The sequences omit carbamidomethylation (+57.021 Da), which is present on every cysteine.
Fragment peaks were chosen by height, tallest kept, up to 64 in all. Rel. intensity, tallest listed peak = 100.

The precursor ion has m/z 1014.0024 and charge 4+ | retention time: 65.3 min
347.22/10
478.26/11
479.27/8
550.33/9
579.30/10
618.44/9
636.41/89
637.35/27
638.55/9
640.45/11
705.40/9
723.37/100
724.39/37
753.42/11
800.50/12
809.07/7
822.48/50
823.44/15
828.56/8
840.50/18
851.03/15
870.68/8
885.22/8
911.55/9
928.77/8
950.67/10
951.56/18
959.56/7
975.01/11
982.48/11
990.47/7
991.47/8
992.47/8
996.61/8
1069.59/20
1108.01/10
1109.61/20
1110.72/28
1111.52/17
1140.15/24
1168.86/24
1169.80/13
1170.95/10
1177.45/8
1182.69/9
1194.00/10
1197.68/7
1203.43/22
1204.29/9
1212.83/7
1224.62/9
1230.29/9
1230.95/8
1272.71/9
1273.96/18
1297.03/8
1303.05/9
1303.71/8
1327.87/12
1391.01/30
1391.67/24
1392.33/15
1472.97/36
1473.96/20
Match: SVQVLIDGDKLPITYGAQDISAHDDGAYTGEVSGTMLSK at M+1
Posterior probability: 0.40
Not ruled out: SVQVLIDGDKLPITYGAQ[+0.9840]DISAHDDGAYTGEVSGTMLSK 0.20; SVQ[+0.9840]VLIDGDKLPITYGAQDISAHDDGAYTGEVSGTMLSK 0.15
Observed mass: 4051.980 Da (M+1 peak)
Marked peaks (first sequence):
  347.22 y3
  478.26 y4
  579.30 y5
  636.41 y6
  637.35 y6 iso1
  640.45 b6
  705.40 y7-H2O
  723.37 y7
  724.39 y7 iso1
  822.48 y8
  823.44 y8 iso1
  951.56 y9
  990.47 y10-H2O
  1109.61 y11
  1168.86 b11 or y23-NH3 2+
  1177.45 y23 2+
  1272.71 y12
  1273.96 b37 3+
  1391.01 b27 2+

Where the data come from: Taxonomy: Cutibacterium granulosum DSM 20700. Peptides were generated by digestion with trypsin. Instrument used: Orbitrap Fusion Lumos. Fragmentation used: CID. Expect fragment mass errors of up to 0.5 m/z.